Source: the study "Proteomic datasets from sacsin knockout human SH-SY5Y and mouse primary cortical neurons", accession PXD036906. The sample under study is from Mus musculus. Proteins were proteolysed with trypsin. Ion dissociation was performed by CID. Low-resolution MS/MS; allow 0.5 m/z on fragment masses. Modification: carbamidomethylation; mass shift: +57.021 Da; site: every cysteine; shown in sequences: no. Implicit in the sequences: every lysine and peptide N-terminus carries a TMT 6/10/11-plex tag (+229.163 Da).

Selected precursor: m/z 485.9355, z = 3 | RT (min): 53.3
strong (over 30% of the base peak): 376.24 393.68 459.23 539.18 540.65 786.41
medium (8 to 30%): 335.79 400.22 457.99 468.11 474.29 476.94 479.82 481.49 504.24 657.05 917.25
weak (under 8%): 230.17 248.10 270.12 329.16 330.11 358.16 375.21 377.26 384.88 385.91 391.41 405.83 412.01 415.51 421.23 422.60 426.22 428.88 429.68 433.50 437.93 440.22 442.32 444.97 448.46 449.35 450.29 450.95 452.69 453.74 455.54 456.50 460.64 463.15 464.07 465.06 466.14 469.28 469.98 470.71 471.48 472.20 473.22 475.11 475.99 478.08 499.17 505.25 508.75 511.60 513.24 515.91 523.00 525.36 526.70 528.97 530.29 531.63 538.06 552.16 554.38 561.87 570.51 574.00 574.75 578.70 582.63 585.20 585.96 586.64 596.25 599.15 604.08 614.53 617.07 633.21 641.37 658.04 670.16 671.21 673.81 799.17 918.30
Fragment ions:
- y1 +K, 376.24
- y2 +Y, 539.18
- y3 +M, 670.16
- y3²⁺, 335.79
- y4 +E, 799.17
- y4²⁺, 400.22
- b4, 657.05
- b5 +E, 786.41
- b5²⁺, 393.68
- b6 +M, 917.25
- b6²⁺, 459.23
- b7²⁺ +Y, 540.65
- prec-H2O³⁺, 479.82
- y1 13C, 377.26
- b4 13C, 658.04
- y3 13C, 671.21
- b6 13C, 918.30
Assignment: DALQEMYK [near certain, 98%]
PTMs: only the fixed ones
Calculated monoisotopic mass: 1454.7845 Da
Error: +0.1 ppm
Bond coverage: 4 of 7
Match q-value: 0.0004
Observed mass: 1454.785 Da
Residues whose order the peaks leave open: D1-Q4